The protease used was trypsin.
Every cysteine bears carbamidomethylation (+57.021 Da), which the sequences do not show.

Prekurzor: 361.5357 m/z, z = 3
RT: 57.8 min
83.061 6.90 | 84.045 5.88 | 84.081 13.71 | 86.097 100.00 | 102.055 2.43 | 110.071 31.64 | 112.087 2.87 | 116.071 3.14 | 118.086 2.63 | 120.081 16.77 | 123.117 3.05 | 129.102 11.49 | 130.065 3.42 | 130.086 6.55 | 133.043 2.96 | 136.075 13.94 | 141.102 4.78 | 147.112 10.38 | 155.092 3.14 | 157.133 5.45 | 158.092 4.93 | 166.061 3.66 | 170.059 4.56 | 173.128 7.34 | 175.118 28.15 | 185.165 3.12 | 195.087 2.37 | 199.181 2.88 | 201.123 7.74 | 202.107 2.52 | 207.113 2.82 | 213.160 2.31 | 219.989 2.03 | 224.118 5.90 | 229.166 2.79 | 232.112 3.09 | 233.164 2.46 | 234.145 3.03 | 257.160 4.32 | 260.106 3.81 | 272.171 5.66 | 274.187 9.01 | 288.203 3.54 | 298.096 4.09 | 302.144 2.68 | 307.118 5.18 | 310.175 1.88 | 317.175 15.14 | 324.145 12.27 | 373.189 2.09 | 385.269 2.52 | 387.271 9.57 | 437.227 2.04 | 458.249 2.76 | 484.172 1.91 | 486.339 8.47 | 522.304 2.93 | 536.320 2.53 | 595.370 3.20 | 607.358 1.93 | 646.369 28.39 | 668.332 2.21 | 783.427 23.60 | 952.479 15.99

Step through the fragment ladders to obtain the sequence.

Charge 3+ and m/z 361.5357 put the neutral mass of the precursor at 1081.585 Da.

y ladder from the C-terminus, baseline water + proton = 19.018:
y1 175.118: +156.100 = R
y2 274.187: +99.069 = V
y3 387.271: +113.084 = L/I
y4 486.339: +99.068 = V
y5 646.369: +160.030 = C(+57.02)
y6 783.427: +137.058 = H
Gap from the last y ion to MH+: 299.17 = possibly L/I + W

Together the steps give [299.17 Da]HCVLVR, with each open stretch written as its mass. Leu and Ile weigh the same, so both are written L.

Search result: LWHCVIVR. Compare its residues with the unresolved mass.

The gap of 299.17 is LW, calculated 299.163.
The whole peptide comes to 1081.586 Da, against 1081.585 measured.

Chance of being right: 0.99
Annotated peaks: 86.097 -> immonium L/I | 110.071 -> immonium H | 112.087 -> immonium R-NH3 | 133.043 -> immonium C(cam) | 158.092 -> y1-NH3 | 175.118 -> y1 | 185.165 -> int. VI-CO | 213.160 -> int. VI | 232.112 -> int. CV-CO | 257.160 -> y2-NH3 | 260.106 -> int. CV | 274.187 -> y2 | 298.096 -> int. HC | 324.145 -> int. WH | 373.189 -> int. CVI | 387.271 -> y3 | 437.227 -> b3 | 484.172 -> int. WHC | 486.339 -> y4 | 646.369 -> y5 | 783.427 -> y6 | 952.479 -> y7-NH3